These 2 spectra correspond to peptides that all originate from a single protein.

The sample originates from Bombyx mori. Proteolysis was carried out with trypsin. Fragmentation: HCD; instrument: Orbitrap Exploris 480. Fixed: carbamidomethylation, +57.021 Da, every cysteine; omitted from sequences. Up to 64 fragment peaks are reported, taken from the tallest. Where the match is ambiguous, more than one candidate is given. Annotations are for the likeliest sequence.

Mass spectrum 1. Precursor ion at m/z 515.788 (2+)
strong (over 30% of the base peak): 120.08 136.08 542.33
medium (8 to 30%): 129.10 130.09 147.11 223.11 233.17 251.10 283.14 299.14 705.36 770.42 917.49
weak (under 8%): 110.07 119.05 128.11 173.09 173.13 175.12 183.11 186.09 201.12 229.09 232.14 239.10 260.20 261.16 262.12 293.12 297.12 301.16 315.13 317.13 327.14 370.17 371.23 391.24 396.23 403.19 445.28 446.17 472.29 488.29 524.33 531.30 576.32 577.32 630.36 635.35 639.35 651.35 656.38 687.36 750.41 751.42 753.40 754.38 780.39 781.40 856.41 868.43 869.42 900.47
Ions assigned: {"120.08": "imm F", "542.33": "y5", "233.17": "a2", "129.10": "y1-H2O", "147.11": "y1", "283.14": "internal-PGQ", "770.42": "y7", "130.09": "y1-NH3", "917.49": "y8", "260.20": "y2", "656.38": "y6", "261.16": "b2", "396.23": "internal-PGQL", "753.40": "y7-NH3", "445.28": "y4", "371.23": "y3-NH3", "900.47": "y8-NH3", "639.35": "y6-NH3"}
Possible peptides:
* IFNNPGQLK (0.90)
Probable second peptide in the scan: YYEANMIK, charge 2, m/z 516.25; its peaks: b2 327.14, y3 391.24, y5 576.32, y6 705.36, y7 868.43

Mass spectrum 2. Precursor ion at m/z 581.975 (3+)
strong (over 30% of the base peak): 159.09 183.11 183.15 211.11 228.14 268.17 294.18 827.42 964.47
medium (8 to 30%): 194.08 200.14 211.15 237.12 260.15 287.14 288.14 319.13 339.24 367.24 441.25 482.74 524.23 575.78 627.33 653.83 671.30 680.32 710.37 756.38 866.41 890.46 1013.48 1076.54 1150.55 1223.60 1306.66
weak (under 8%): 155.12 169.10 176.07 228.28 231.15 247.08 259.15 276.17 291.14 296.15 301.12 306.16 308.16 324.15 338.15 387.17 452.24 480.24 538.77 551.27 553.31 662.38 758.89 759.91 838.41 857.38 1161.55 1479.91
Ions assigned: {"183.15": "internal-PI-CO", "228.14": "b2", "211.11": "b2-NH3", "294.18": "y2", "827.42": "y6", "159.09": "imm W", "268.17": "internal-PIG", "964.47": "y7", "1150.55": "y8", "211.15": "internal-PI", "200.14": "a2", "1306.66": "y10", "756.38": "y5", "653.83": "y10++", "367.24": "internal-PIGV", "627.33": "y4", "441.25": "y3", "482.74": "y7++", "710.37": "y11++", "575.78": "y8++", "524.23": "internal-WHAE", "387.17": "internal-AEW", "324.15": "internal-WH", "758.89": "y12++", "276.17": "y2-H2O", "338.15": "internal-HAE", "480.24": "internal-GVWH", "308.16": "b3-NH3", "296.15": "internal-WH-CO"}
Possible peptides:
* LNPIGVWHAEWFFK (0.99)

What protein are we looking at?
Delta(24)-sterol reductase (101738979, A0A8R2AHW6).

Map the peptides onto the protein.
LNPIGVWHAEWFFK (281-294), IFNNPGQLK (405-413).

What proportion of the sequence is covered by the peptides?
Coverage = 23/506 residues = 5%.